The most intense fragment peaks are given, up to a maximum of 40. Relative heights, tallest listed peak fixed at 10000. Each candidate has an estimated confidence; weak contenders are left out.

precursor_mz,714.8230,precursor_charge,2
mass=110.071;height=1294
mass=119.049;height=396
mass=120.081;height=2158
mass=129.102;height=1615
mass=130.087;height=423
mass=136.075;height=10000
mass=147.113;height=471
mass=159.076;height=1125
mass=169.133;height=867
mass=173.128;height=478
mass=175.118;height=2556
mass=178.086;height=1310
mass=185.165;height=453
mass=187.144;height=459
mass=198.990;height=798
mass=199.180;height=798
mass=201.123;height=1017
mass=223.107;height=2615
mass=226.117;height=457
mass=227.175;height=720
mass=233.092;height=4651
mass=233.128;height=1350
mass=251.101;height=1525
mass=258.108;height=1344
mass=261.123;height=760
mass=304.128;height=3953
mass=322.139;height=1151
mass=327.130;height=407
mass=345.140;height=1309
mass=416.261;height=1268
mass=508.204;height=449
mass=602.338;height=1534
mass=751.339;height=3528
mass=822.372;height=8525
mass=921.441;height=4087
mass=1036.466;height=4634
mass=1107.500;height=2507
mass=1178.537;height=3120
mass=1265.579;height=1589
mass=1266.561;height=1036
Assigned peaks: 175.12: y1 +R, 416.26: y4 +GAL, 602.34: y5 +W, 751.34: y6 +C[+45.9877], 822.37: y7 +A, 921.44: y8 +V, 1036.47: y9 +D, 1107.50: y10 +A, 1178.54: y11 +A, 1265.58: y12 +S, 251.10: b2 +YS, 322.14: b3 +A, 508.20: b5 +AD, 233.09: b2-18, 304.13: b3-18, 223.11: a2, 159.08: internal SA, 258.11: internal AAD, 345.14: internal SAAD, 136.08: Y immonium
Ranked matches:
#1 YSAADVAC[+45.9877]WGALR (prob. 99%)
Mods: methylthio (MMTS) blocking on C8 | Theoretical neutral mass: 1427.6326 Da | Share of listed intensity explained: 78% | Cleavages seen: 10 of 12 | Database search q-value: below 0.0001 | Protein: Glutamate--tRNA ligase, cytoplasmic (GUS1, P46655) | Protein positions: 117-129 | Taxon: Saccharomyces cerevisiae

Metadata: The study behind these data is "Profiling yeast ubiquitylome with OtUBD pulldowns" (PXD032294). The sample under study is from Saccharomyces cerevisiae. Sample conditions: material: whole cell lysate, affinity pulldown eluate; medium: YPD; time: mid-exponential phase. Peptides were generated by digestion with trypsin. Acquired on Q Exactive.